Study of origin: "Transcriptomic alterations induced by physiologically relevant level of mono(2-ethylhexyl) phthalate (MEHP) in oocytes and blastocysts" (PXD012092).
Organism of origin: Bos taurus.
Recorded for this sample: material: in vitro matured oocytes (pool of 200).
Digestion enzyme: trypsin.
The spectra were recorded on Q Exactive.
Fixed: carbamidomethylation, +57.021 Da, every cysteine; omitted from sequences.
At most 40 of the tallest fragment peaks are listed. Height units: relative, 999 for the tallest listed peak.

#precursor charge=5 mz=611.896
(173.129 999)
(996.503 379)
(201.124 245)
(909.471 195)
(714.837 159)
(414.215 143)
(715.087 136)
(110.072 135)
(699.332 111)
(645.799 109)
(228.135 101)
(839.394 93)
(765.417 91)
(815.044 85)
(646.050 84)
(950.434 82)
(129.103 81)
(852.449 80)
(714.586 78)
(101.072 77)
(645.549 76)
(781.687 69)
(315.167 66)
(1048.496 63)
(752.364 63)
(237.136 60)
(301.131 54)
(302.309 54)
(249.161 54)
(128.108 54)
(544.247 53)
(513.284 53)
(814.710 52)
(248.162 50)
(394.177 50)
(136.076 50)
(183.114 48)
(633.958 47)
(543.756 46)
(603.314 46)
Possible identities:
- TVLYHVSCPVMQAGRHDQHSGSTICSK, 0.90
Mods: only the fixed ones
Molecular formula: C127H203N41O41S3
Calculated monoisotopic mass: 3054.4222 Da
Matched intensity: 60%
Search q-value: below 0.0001
Source protein: Zona pellucida sperm-binding protein 2 (ZP2, Q9BH10)
Protein positions: 127-153
Species: Bos taurus
Observed mass: 3054.444 Da
Residues whose order the peaks leave open: T1-V2, L3-H5, S7-C8, P9-V10, M11-H19, G21-I24, C25-K27
Explained peaks: 101.072 imm Q, 110.072 imm H, 129.103 y1-H2O, 136.076 imm Y, 173.129 a2, 183.114 b2-H2O, 201.124 b2, 237.136 int(HV), 301.131 int(YH), 394.177 y3, 414.215 int(LYH), 513.284 int(VLYH), 543.756 y10-H2O++, 544.247 y10-NH3++, 633.958 y17+++, 699.332 y19+++, 752.364 y7, 781.687 y21+++, 814.710 y22+++, 815.044 y22+++ M+1, 839.394 y8, 950.434 y17++, 1048.496 y19++